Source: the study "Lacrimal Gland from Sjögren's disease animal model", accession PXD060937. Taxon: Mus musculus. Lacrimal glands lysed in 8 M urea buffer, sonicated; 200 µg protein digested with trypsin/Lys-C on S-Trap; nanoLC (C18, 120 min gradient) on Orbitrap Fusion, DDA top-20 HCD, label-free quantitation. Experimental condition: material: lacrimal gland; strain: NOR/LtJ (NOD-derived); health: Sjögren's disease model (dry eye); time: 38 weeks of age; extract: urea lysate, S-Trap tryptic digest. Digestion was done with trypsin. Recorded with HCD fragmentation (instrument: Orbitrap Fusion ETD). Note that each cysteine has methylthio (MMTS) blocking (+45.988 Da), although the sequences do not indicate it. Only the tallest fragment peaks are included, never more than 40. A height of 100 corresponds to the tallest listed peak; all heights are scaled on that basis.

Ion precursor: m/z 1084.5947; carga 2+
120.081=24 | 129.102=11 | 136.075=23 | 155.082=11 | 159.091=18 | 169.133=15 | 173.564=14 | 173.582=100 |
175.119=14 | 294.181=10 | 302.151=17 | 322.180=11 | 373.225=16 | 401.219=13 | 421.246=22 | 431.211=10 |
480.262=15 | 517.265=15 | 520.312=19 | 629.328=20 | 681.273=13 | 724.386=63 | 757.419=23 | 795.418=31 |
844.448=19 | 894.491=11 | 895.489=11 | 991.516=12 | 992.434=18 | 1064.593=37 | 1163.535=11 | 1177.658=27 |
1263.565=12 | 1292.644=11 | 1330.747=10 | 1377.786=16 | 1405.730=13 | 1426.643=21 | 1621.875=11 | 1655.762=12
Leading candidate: YTIGLNESLLGIVAPFWFK (probable, 90%)
Mods: none
Formula: C107H158N22O26
Theoretical neutral mass: 2167.1718 Da
Mass error: +1.4 ppm
Species: Mus musculus
Precursor neutral mass: 2167.175 Da
Annotation:
immonium F	120.081
y1-H2O	129.102
immonium Y	136.075
immonium W	159.091
y2	294.181
internal PFW	431.211
y3	480.262
y5	724.386
y6	795.418
y7	894.491
y7 13C	895.489
b9	991.516
y9	1064.593
y10	1177.658
y12	1377.786